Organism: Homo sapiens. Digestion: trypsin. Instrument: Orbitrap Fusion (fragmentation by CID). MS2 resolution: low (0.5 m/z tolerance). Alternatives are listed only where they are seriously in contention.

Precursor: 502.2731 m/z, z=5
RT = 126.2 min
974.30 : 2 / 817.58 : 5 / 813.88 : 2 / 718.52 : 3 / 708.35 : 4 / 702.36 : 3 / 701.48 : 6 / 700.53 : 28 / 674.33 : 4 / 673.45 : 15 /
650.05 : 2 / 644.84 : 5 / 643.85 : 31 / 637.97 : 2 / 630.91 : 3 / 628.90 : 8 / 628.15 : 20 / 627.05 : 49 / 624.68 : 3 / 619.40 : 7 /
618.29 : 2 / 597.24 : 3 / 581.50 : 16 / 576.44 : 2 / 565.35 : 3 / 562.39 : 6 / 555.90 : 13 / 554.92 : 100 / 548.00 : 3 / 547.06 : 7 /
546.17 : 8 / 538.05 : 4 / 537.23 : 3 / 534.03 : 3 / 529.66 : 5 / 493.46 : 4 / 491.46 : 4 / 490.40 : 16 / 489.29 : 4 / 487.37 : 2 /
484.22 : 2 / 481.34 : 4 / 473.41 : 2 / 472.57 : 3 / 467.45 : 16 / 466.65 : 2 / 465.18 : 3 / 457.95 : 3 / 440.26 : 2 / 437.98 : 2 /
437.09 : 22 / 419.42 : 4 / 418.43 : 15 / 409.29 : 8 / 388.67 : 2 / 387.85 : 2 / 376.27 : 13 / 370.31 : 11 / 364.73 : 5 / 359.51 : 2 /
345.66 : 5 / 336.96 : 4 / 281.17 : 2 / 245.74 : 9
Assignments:
- 376.27: y1 +K(+229.16)
- 490.40: y2 +N
- 245.74: y2 2+
- 554.92: y8 2+
- 581.50: b3 +(+229.16)-ITH
- 627.05: b9 2+
- 700.53: b10 2+ +F
- 974.30: b15 2+
- 491.46: y2 isotope
Proposed sequence: (+229.16)-ITHSPLTIC(+57.02)FPEYTGANK(+229.16) [almost certain, 99%]
PTMs: a TMT 6/10/11-plex tag on the N-terminus, carbamidomethylation on C9 and a TMT 6/10/11-plex tag on K18
Monoisotopic mass: 2506.3296 Da
From protein: Guanine nucleotide-binding protein G(i) subunit alpha-2 (GNAI2, P04899)